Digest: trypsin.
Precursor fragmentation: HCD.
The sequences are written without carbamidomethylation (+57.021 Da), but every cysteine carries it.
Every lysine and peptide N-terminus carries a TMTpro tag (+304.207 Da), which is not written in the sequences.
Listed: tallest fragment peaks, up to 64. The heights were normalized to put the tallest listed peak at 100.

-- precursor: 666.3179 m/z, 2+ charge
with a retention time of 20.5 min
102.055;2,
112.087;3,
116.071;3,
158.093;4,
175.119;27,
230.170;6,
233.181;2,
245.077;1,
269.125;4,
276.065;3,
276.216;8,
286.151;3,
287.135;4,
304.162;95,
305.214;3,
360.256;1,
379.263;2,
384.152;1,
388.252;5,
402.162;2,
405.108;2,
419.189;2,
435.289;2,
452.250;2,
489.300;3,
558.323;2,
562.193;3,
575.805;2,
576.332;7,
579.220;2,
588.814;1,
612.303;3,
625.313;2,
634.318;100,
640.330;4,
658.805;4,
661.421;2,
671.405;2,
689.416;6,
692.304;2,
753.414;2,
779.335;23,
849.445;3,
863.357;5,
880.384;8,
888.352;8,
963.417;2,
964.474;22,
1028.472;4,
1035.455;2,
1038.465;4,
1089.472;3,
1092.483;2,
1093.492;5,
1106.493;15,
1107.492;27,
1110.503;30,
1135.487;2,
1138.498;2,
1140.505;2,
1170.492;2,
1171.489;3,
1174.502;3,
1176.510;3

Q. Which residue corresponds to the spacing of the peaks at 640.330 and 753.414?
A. Subtraction gives 113.084, which matches the residue mass of leucine or isoleucine (L/I) (113.084).

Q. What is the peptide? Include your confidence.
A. M[Oxidation]TSICDER
How sure: 99%
Not ruled out: none in contention

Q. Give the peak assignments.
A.
634.318,p-CH4SO^2
304.162,y2
175.119,y1
779.335,y6
964.474,b6-CH4SO
880.384,y7
576.332,b3-CH4SO
689.416,b4-CH4SO
863.357,y7-NH3
158.093,y1-NH3
287.135,y2-NH3
1028.472,b6
640.330,b3
562.193,y4-NH3
305.214,intact tag
286.151,y2-H2O
112.087,immonium R-NH3
489.300,b2-CH4SO
849.445,b5-CH4SO
753.414,b4
692.304,y5
419.189,y3
452.250,b1
579.220,y4
402.162,y3-NH3
102.055,immonium E
405.108,int(CDE)

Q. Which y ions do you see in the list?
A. y1, y2, y3, y4, y5, y6 and y7.

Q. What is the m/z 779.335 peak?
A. The ion observed at m/z 779.335 is y6. It represents the last 6 residues (SICDER), charge 1+.

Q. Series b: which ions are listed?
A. b1, b3, b4 and b6.